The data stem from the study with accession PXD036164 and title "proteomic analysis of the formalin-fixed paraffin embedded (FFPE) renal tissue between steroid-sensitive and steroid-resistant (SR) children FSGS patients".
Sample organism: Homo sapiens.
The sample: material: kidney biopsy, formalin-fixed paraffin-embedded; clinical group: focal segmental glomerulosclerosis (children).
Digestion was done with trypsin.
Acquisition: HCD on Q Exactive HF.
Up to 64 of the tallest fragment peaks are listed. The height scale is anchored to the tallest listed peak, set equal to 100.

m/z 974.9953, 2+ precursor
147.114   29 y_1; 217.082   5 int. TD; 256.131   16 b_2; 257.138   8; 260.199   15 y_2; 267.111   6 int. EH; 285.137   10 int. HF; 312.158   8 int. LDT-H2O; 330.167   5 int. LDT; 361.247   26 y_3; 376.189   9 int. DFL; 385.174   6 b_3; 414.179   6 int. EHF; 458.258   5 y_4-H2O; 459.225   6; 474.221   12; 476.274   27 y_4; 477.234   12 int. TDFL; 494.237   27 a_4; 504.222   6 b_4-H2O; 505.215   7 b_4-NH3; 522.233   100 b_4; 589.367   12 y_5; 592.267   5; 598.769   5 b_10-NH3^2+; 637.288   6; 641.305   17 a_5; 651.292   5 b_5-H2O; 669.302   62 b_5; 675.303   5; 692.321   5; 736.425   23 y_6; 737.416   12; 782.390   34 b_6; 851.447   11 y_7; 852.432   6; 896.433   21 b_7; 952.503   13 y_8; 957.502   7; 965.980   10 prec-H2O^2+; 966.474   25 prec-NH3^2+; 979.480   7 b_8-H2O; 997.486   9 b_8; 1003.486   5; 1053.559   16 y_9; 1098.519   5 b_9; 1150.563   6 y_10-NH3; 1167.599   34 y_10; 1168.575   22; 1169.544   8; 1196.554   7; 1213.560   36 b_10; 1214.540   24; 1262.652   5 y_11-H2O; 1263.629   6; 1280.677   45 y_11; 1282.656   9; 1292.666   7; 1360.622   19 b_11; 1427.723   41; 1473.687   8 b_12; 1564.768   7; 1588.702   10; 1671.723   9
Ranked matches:
#1 [+27.9949]-LNEHFLNTTDFLDTIK (prob. 85%)
#2 none of these (prob. 15%)
Modified residues: formylation on the N-terminus | Molecular formula: C88H133N21O29 | Calculated mass: 1947.9578 Da | Precursor mass error: +9.4 ppm | Share of listed intensity explained: 77% | Organism: Homo sapiens